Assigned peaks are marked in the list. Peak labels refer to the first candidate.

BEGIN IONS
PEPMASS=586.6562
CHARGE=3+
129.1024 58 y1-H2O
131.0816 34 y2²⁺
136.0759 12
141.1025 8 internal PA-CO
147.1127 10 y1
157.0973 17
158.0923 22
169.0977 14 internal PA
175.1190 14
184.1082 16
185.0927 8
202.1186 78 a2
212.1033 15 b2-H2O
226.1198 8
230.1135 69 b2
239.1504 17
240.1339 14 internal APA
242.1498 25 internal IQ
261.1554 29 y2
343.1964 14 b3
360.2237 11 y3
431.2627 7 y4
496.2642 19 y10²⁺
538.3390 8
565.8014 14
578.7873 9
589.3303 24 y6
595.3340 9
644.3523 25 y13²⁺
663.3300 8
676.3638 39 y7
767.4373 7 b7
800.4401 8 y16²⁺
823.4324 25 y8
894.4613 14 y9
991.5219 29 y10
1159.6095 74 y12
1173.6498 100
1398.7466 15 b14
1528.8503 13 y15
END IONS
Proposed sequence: [+57.0215]-TAIQKPAPAFSGTAVNK
Chance of being right: 0.90
PTMs: carbamidomethylation on the N-terminus
Elemental formula: C78H128N22O24
Monoisotopic mass: 1756.9472 Da
Precursor error: -0.2 ppm
Share of listed intensity explained: 72%
Bond coverage: 14 of 16
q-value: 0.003
From protein: thioredoxin-dependent peroxiredoxin (NEMVEDRAFT_v1g198315, A7RK73)
Location: 4-20
Organism: Nematostella vectensis
Measured neutral mass: 1756.947 Da
Residues the ladder does not order: P6-A7, G12-T13

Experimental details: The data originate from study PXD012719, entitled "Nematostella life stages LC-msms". Source organism: Nematostella vectensis. Digestion: trypsin. Data were collected on Q Exactive. Where isotope peaks gave a fragment's charge, it was converted to its singly charged m/z.